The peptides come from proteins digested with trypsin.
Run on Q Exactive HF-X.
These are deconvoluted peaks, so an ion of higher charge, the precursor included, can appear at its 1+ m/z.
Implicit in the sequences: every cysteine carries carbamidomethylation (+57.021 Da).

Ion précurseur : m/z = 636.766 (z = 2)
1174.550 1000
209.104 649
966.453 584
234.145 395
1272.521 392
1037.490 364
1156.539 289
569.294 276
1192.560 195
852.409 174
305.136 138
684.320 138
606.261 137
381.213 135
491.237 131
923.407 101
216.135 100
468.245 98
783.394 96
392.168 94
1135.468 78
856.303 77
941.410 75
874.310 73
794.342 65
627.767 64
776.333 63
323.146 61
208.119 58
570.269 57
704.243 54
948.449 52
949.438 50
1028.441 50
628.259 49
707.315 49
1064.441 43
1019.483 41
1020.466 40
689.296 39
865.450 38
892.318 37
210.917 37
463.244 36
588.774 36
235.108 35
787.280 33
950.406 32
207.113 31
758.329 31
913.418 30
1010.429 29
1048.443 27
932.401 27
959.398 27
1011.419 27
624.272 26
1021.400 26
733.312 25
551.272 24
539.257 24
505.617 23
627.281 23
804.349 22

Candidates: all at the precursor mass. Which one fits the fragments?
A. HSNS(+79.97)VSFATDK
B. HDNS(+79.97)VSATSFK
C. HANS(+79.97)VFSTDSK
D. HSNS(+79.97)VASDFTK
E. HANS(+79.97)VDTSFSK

Option E.

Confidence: 0.99
Peak assignments: 207.113 = internal-SF-CO, 209.104 = b2, 216.135 = y2-H2O, 234.145 = y2, 235.108 = internal-SF, 305.136 = b3-H2O, 323.146 = b3, 381.213 = y3, 392.168 = b4-H3PO4, 468.245 = y4, 491.237 = b5-H3PO4, 569.294 = y5, 606.261 = b6-H3PO4, 627.767 = precursor-H2O²⁺, 628.259 = precursor-NH3²⁺, 684.320 = y6, 704.243 = b6, 707.315 = b7-H3PO4, 783.394 = y7, 787.280 = b7-H2O, 794.342 = b8-H3PO4, 852.409 = y8-H3PO4, 874.310 = b8-H2O, 892.318 = b8, 941.410 = b9-H3PO4, 966.453 = y9-H3PO4, 1028.441 = b10-H3PO4, 1037.490 = y10-H3PO4, 1135.468 = y10, 1272.521 = precursor